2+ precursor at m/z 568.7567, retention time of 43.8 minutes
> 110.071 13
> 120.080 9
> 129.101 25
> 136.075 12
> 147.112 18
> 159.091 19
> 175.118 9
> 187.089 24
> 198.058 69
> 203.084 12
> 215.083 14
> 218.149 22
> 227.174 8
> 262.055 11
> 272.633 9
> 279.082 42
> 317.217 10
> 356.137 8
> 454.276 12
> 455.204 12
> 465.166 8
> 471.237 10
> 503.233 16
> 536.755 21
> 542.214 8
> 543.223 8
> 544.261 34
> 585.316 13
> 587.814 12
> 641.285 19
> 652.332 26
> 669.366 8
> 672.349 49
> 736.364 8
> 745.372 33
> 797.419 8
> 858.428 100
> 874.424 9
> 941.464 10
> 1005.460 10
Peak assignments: imm H 110.071 | y1-H2O 129.101 | y1 147.112 | imm W 159.091 | b2-CH4SO 215.083 | y2 218.149 | b2 279.082 | y3 317.217 | int(SMH) 356.137 | y4 454.276 | int(SMHV) 455.204 | b3 465.166 | y8-CH4SO²⁺ 471.237 | y8²⁺ 503.233 | parent-CH4SO²⁺ 536.755 | int(WSMH) 542.214 | y5 585.316 | y6 672.349 | y7 858.428 | y8-CH4SO 941.464 | y8 1005.460
Best hit: MM[Oxidation]WSMHVAK [0.99]
PTMs: oxidation on M2
Formula: C49H77N13O12S3
Monoisotopic mass: 1135.4977 Da
Error: +1.0 ppm
Explained intensity: 57%
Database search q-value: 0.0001
Precursor neutral mass: 1135.499 Da
Residues whose order the peaks leave open: none

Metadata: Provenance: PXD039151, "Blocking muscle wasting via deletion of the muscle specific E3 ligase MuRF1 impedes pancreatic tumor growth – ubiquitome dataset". Species sampled: Mus musculus. Sample conditions: material: tibialis anterior muscle (pooled); extract: diGly (K-ε-GG) ubiquitin remnant peptide enrichment. enzyme=trypsin. For these measurements the instrument was Orbitrap Fusion Lumos and fragmentation was done by HCD.